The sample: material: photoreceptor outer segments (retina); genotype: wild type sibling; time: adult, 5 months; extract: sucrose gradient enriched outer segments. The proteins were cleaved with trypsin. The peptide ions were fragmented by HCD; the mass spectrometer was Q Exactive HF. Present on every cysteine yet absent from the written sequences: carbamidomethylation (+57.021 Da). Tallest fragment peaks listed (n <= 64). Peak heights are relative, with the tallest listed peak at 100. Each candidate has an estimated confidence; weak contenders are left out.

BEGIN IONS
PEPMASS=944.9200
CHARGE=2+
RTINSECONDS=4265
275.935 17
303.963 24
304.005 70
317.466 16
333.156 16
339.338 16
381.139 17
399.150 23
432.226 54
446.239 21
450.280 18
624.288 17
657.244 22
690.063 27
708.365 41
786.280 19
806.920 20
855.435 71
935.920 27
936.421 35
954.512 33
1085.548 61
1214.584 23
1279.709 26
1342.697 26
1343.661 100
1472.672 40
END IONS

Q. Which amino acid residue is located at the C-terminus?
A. Arginine [R].

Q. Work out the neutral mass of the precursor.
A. 1887.825 Da, which is the difference m/z − 1.00728 multiplied by 2.

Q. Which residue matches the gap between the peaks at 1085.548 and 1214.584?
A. For a gap of 129.036, the match is glutamate (E), with residue mass 129.043.

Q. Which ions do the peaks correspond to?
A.
m/z 450.280: y_3
m/z 708.365: y_5
m/z 855.435: y_6
m/z 954.512: y_7
m/z 1085.548: y_8
m/z 1214.584: y_9
m/z 1472.672: y_11
m/z 399.150: b_4-H2O
m/z 657.244: b_6-H2O
m/z 786.280: b_7-H2O
m/z 935.920: precursor-H2O^2
m/z 936.421: precursor-H2O^2 iso1

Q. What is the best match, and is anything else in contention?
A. ESEAEEEMVFEEFKR
Match confidence: 99%